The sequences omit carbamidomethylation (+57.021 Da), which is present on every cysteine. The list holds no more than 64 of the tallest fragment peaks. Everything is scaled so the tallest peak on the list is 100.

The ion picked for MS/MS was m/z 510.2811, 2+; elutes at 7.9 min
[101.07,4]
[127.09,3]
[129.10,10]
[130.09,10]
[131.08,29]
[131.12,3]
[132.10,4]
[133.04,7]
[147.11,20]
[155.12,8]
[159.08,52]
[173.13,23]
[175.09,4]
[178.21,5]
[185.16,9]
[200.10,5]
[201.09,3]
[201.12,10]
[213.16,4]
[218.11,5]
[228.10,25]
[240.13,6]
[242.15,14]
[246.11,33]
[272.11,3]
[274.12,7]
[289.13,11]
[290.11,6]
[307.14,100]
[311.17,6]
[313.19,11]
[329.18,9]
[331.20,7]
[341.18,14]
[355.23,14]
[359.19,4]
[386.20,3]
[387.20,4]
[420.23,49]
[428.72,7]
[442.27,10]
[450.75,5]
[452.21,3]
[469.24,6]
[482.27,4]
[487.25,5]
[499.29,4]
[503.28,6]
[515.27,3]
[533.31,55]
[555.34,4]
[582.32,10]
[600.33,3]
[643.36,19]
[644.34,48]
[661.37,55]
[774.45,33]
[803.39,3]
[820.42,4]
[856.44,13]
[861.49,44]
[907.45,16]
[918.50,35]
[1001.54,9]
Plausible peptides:
1. TGSLQLICK (confidence 99%)
Modifications: only the fixed ones
Formula: C43H78N12O14S
Calculated monoisotopic mass: 1018.5481 Da
Mass error: -0.5 ppm
Bonds covered: 8 of 8
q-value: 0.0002
Order taken from the database: none
Fragment matches:
imm Q 101.07
y1-H2O 129.10
y1-NH3 130.09
a2 131.08
imm C(cam) 133.04
y1 147.11
b2 159.08
int(SL-CO) 173.13
int(SL) 201.12
a3 218.11
b3-H2O 228.10
int(LQ) 242.15
b3 246.11
int(IC) 274.12
y2-H2O 289.13
y2-NH3 290.11
y2 307.14
int(SLQ-H2O) 311.17
int(SLQ) 329.18
a4 331.20
b4-H2O 341.18
int(LQL) 355.23
b4 359.19
int(GSLQ) 386.20
int(LIC) 387.20
y3 420.23
int(SLQL) 442.27
y8-H2O²⁺ 450.75
b5-H2O 469.24
b5 487.25
y4 533.31
b6-H2O 582.32
b6 600.33
y5-NH3 644.34
y5 661.37
y6 774.45
y7 861.49
y8 918.50

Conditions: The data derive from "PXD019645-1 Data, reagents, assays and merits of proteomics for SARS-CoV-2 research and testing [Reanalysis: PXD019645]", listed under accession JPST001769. The peptides come from proteins digested with trypsin. Instrument | Orbitrap Fusion Lumos.